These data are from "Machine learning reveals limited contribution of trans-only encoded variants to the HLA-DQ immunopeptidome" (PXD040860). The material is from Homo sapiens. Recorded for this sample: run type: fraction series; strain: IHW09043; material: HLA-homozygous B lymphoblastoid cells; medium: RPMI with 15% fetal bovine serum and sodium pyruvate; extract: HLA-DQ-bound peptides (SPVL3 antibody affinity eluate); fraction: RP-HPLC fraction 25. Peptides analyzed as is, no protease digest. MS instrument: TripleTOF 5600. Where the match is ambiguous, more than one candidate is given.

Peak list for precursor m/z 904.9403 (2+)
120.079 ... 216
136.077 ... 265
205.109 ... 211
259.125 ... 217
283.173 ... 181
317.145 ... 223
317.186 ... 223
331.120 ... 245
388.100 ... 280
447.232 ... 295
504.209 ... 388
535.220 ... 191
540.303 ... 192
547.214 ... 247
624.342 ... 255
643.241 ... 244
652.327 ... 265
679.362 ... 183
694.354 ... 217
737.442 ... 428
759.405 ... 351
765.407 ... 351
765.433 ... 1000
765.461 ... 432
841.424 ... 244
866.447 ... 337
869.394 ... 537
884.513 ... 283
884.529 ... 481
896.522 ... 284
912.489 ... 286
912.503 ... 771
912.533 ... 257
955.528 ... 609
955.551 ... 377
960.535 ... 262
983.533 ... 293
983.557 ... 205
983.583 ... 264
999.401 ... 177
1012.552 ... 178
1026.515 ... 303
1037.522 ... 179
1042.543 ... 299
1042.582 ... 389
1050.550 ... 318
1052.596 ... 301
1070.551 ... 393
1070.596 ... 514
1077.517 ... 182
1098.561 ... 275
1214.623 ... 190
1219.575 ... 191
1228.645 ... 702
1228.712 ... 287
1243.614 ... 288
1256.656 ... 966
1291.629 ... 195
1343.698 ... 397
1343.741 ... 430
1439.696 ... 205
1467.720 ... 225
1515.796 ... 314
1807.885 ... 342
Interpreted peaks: b6 at 652.33, b7 at 765.43, b8 at 912.49, b9 at 983.53, b10 at 1070.55, b11 at 1256.66, b12 at 1343.70, y6-H2O at 535.22, a6 at 624.34, a7 at 737.44, a8 at 884.51, a9 at 955.53, a10 at 1042.58, a11 at 1228.65, imm. F at 120.08
Matches: {"[Gln->pyro-Glu]-QPSRSIIFASWSAGDFG": "90%"}
Modified residues: cyclisation to pyroglutamate on the N-terminus
Molecular formula: C83H117N21O25
Error: +7.2 ppm
Matched intensity: 32%
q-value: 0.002
Organism: Homo sapiens
Observed mass: 1807.866 Da